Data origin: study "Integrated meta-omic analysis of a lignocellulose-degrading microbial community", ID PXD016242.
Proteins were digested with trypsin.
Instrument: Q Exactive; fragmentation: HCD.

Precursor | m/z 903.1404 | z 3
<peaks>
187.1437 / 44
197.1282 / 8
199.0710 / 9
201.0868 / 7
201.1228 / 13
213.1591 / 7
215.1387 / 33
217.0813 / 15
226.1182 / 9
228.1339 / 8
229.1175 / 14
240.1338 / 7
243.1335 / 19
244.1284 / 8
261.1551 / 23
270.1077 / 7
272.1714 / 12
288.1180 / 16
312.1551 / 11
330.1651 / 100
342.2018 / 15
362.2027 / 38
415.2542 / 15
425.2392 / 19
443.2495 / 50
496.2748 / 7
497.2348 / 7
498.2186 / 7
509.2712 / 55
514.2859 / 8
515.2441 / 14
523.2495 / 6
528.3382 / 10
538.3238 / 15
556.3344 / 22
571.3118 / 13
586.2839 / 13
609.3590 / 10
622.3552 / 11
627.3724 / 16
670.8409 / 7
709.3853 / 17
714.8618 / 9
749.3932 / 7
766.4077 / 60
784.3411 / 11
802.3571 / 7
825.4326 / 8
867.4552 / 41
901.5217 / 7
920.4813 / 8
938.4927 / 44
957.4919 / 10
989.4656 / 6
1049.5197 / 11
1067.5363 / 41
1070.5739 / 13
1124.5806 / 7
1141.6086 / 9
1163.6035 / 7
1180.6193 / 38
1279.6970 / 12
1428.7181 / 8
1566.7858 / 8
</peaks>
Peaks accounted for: 261.1551 = y2 +NK, 362.2027 = y3 +T, 509.2712 = y4 +F, 622.3552 = y5 +I, 709.3853 = y6 +S, 766.4077 = y7 +G, 867.4552 = y8 +T, 938.4927 = y9 +A, 1067.5363 = y10 +E, 1180.6193 = y11 +L, 1279.6970 = y12 +V, 1566.7858 = y15 +SEA, 215.1387 = b2 +TL, 330.1651 = b3 +D, 443.2495 = b4 +L, 556.3344 = b5 +I, 627.3724 = b6 +A, 957.4919 = b9 +SEN, 1070.5739 = b10 +L, 1141.6086 = b11 +A, 1428.7181 = b14 +SEA, 244.1284 = y2-17, 920.4813 = y9-18, 1049.5197 = y10-18, 1163.6035 = y11-17, 197.1282 = b2-18, 312.1551 = b3-18, 425.2392 = b4-18, 538.3238 = b5-18, 609.3590 = b6-18, 825.4326 = b8-18, 1124.5806 = b11-17, 187.1437 = a2, 415.2542 = a4, 528.3382 = a5, 199.0710 = SE-18 internal, 201.0868 = EA internal, 201.1228 = SI internal, 213.1591 = VL internal, 217.0813 = SE internal, 228.1339 = NL internal, 229.1175 = LD internal, 243.1335 = LE internal, 270.1077 = ASE-18 internal, 288.1180 = ASE internal, 342.2018 = LDL internal
Sequences that fit:
#1 TLDLIASENLASEAVLEATGSIFTNK (prob. 0.99)
Modifications: none | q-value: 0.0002 | Source protein: Serine hydroxymethyltransferase (glyA, B5Y8G6) | Residues: 27-52 | Stretches of unproven order: T1-L2, S7-N9, S12-A14, N25-K26